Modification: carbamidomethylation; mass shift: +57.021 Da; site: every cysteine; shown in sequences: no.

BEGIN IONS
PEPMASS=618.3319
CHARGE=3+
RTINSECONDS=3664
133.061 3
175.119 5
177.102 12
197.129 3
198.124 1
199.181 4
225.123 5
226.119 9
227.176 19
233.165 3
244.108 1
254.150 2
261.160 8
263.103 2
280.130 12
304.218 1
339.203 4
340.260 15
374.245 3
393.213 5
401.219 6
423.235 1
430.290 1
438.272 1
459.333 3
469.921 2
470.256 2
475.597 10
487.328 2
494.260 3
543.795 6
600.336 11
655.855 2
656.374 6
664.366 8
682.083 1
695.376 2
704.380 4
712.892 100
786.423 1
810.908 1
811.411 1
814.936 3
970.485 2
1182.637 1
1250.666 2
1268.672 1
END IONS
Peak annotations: 175.119 y1; 197.129 a2; 198.124 int(PQ-28); 225.123 b2; 226.119 int(PQ); 254.150 a3; 339.203 int(PQI); 401.219 y6^2+; 430.290 y3; 438.272 int(PQIV); 494.260 y7^2+; 543.795 y8^2+; 600.336 y9^2+; 655.855 y10-17^2+; 664.366 y10^2+; 704.380 y11-17^2+; 712.892 y11^2+; 786.423 y12^2+; 814.936 y13^2+; 970.485 y7-17; 1182.637 y9-17
Best match: (-17.03)-QLGFPQIVWQNEVRR
Certainty: very strong
Alternative assignments: none
Molecular formula: C85H129N25O22; Monoisotopic mass: 1851.9744 Da; Precursor error: -0.3 ppm; Matched intensity: 59%; Backbone bonds with an ion: 10 of 14; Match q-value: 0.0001; Species: Synechocystis sp.; Precursor neutral mass: 1851.974 Da; Order not fixed by the main ion series: Q1-L2, Q10-E12, V13-R14

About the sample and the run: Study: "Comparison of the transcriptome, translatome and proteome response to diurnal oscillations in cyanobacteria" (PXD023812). In terms of species, the sample is from Synechocystis sp. PCC 6803 substr. GT-I. Experimental condition: strain: PCC 6803 substrain GT-I; material: cells; medium: BG-11; setting: turbidostat photobioreactor, artificial day-night light regime, 7% CO2. enzyme=trypsin. The spectra come from Q Exactive HF, and fragmentation was by HCD.